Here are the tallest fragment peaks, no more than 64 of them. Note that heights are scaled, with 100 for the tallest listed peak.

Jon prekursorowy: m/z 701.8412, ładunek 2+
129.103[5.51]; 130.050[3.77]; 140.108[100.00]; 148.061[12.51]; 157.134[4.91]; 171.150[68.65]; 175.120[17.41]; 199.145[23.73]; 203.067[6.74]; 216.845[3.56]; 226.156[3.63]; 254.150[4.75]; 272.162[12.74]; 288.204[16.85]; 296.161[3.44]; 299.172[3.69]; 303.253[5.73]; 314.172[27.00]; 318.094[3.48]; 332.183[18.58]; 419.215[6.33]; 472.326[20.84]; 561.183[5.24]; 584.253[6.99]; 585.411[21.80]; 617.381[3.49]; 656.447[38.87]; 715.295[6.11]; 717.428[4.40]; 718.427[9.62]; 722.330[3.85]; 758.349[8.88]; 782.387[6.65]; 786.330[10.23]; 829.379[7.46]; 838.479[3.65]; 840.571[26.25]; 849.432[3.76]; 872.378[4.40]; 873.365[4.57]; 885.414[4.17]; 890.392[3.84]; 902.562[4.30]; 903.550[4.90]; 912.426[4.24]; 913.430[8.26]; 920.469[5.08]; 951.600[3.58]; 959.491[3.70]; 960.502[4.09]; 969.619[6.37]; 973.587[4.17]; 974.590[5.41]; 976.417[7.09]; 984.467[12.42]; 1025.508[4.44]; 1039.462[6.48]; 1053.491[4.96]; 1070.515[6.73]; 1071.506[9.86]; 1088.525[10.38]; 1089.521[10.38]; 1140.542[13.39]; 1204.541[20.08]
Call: VVDLM(+15.99)AHMASK(+56.03)E 0.90
Modifications: oxidation on M5 and propionylation on K11; Elemental formula: C59H99N15O20S2; Precursor error: +3.3 ppm; Share of listed intensity explained: 41%; Bonds covered: 10 of 11; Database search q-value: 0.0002; Species: Homo sapiens; Order taken from the database: none
Interpreted peaks:
130.050 y1-H2O
148.061 y1
171.150 a2
199.145 b2
296.161 b3-H2O
314.172 b3
332.183 y2
419.215 y3
758.349 y6
782.387 b7
829.379 y7
849.432 b8-CH4SO
912.426 y8-CH4SO
913.430 b8
920.469 b9-CH4SO
976.417 y8
984.467 b9
1025.508 y9-CH4SO
1053.491 b10-H2O
1071.506 b10
1089.521 y9
1140.542 y10-CH4SO
1204.541 y10

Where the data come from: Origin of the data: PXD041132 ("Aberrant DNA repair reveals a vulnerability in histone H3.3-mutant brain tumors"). Sample organism: Homo sapiens. Sample details: strain: U2OS; material: cells (histone gel bands from total extract). Proteolysis was carried out with trypsin. Instrument: Q Exactive HF; fragmentation: HCD.